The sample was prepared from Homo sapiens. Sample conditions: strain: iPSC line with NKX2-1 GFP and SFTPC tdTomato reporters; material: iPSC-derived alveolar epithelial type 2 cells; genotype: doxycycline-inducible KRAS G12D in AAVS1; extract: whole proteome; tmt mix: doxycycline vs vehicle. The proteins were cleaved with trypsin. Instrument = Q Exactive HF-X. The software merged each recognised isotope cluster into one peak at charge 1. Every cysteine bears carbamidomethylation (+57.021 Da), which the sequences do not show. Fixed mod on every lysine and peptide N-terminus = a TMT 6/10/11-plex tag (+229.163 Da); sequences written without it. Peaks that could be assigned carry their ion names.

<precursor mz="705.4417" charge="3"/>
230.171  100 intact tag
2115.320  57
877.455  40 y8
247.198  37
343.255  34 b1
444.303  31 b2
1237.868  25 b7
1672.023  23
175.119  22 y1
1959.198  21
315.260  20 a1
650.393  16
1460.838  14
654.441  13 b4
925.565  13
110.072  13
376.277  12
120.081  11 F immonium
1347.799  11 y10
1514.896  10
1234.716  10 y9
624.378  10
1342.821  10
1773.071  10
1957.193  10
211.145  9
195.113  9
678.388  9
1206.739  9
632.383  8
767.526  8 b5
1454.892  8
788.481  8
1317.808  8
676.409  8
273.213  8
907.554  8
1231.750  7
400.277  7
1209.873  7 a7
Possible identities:
1. LTPLILKPFGNSISR (confident)
Monoisotopic mass: 2113.3029 Da
Precursor mass error: +0.2 ppm
Intensity explained: 48%
Protein: Delta(14)-sterol reductase LBR (LBR, Q14739)
Position in protein: 117-131
Precursor neutral mass: 2113.303 Da
Order taken from the database: P3-L4, P8-S14